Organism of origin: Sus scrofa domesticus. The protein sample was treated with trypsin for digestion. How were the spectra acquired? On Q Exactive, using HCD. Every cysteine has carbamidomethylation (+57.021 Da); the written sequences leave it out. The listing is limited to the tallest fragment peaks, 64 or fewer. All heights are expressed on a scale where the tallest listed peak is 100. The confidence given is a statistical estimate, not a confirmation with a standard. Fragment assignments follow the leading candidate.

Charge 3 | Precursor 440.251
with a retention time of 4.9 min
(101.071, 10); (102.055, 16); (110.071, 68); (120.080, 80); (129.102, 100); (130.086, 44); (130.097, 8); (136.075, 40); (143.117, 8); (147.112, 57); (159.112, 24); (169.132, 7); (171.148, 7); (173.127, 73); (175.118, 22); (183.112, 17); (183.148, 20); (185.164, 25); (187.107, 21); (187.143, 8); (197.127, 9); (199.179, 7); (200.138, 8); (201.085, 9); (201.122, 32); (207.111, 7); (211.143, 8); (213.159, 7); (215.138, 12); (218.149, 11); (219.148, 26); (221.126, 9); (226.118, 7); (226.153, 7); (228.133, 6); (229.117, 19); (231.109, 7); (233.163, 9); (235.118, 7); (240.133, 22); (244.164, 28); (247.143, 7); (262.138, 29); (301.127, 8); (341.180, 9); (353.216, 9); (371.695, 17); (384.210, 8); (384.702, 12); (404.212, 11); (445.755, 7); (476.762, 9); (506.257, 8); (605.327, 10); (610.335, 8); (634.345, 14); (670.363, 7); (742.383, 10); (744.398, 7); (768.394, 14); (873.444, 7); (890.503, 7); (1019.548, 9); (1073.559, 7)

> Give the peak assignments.
147.112 (y1+), 262.138 (y2+), 890.503 (y7+), 445.755 (y7++), 1019.548 (y8+), 610.335 (y10++), 187.107 (b2+), 129.102 (y1-H2O+), 130.086 (y1-NH3+), 159.112 (a2+), 102.055 (E immonium), 136.075 (Y immonium)

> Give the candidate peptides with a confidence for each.
* VSLEYRPVIDK, high, 99%

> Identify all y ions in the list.
y1, y2, y7, y8 and y10.

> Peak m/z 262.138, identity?
m/z 262.138 = y2+; the last 2 residues (DK), charge 1+.

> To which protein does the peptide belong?
Succinate dehydrogenase [ubiquinone] flavoprotein subunit, mitochondrial (SDHA, Q0QF01), residues 637 to 647 (shared; other genes: 4).